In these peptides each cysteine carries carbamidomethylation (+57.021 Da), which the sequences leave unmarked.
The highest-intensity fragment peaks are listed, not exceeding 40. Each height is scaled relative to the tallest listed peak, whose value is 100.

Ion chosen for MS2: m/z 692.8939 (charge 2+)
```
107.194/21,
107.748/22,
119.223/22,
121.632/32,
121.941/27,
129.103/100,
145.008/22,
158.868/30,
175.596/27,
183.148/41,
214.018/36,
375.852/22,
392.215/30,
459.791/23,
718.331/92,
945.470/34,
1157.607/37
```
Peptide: KVVIVQPNDTGSK 90%
Mods: none | Error: +0.8 ppm | Share of listed intensity explained: 47% | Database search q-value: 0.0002 | Source protein: 60S ribosomal protein L27 (ASPBRDRAFT_31532, A0A1L9UG51) | Residues whose order the peaks leave open: K1-V2, V3-I4, V5-Q6, P7-D9, T10-K13
Explained peaks: 129.103 [y1-H2O], 392.215 [y4], 718.331 [y7], 945.470 [y9], 1157.607 [y11]

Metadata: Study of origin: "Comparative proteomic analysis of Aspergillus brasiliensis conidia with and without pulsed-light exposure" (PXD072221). organism=Aspergillus brasiliensis CBS 101740. Recorded for this sample: strain: CBS 101740; material: conidia; treatment: untreated control; dose: 0 J/cm2. Proteins were proteolysed with trypsin. The experiment used Q Exactive HF as its mass spectrometer.